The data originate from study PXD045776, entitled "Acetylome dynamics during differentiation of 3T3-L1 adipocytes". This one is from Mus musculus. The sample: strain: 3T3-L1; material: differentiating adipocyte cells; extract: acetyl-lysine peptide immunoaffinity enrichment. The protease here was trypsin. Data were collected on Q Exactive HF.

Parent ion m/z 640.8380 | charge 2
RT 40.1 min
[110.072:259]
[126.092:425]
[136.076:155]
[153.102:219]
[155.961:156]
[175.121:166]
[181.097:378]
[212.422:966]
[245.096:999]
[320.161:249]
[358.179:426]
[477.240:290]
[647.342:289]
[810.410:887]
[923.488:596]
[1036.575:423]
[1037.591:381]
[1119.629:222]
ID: PM(+15.99)IIYK(+42.01)GGTSR
Estimated confidence: 99%
Calculated monoisotopic mass: 1279.6595 Da
Precursor error: +1.6 ppm
Cleavages seen: 6 of 10
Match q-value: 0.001
Protein: Gelsolin (Gsn, P13020)
Location: 541-551
Species: Mus musculus
Order not shown by the fragments: P1-M2, G7-S10
Fragment assignments: 245.096: b2, 810.410: y7, 923.488: y8, 358.179: b3, 126.092: imm. K(ac)-NH3, 1036.575: y9, 181.097: b2-CH4SO, 477.240: y5, 647.342: y6, 175.121: y1, 136.076: imm. Y